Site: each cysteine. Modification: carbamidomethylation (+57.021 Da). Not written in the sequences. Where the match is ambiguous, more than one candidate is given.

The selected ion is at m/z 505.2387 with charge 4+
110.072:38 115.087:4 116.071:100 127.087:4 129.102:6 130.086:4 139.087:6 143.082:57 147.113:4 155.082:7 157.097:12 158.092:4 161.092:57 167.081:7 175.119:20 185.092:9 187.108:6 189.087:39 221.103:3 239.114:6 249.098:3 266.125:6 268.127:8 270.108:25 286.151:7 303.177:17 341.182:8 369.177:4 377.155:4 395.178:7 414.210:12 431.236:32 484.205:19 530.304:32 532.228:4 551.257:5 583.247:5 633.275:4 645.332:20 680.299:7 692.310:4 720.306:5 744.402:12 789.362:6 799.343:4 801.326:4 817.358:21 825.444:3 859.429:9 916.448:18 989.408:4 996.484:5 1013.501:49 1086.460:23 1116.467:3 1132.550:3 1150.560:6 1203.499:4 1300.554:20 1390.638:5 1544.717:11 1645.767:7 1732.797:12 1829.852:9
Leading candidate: STPSTHQEHPGDVDVQQR
Conf.: secure
Modified residues: none
Theoretical neutral mass: 2016.9249 Da
Mass error: +0.4 ppm
Share of listed intensity explained: 63%
Cleavages seen: 14 of 17
Species: Spodoptera frugiperda
Assigned peaks: 175.119 (y1), 303.177 (y2), 431.236 (y3), 530.304 (y4), 645.332 (y5), 744.402 (y6), 859.429 (y7), 916.448 (y8), 1013.501 (y9), 1150.560 (y10), 1544.717 (y13), 1645.767 (y14), 1732.797 (y15), 1829.852 (y16), 189.087 (b2), 158.092 (y1-NH3), 286.151 (y2-NH3), 414.210 (y3-NH3), 1132.550 (y10-H2O), 1390.638 (y12-NH3), 268.127 (b3-H2O), 161.092 (a2), 127.087 (internal PG-CO), 155.082 (internal PG), 157.097 (internal PS-CO), 167.081 (internal PS-H2O), 185.092 (internal PS), 221.103 (internal TH-H2O), 239.114 (internal TH), 266.125 (internal HQ), 270.108 (internal PGD), 369.177 (internal PGDV), 484.205 (internal PGDVD), 532.228 (internal HQEH), 551.257 (internal PSTHQ), 680.299 (internal PSTHQE), 110.072 (Imm-H)

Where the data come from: Species listed for the study: Spodoptera frugiperda and Trichoplusia ni. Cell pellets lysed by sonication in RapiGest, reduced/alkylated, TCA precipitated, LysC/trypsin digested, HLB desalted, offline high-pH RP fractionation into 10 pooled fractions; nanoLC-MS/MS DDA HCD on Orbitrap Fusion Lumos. Conditions of this sample: strain: Sf21; material: cells; extract: tryptic peptides, high pH reversed-phase prefractionated; method: MaxQuant Andromeda peak list, HCD FTMS. Proteins were digested with trypsin. These are deconvoluted peaks, so an ion of higher charge, the precursor included, can appear at its 1+ m/z.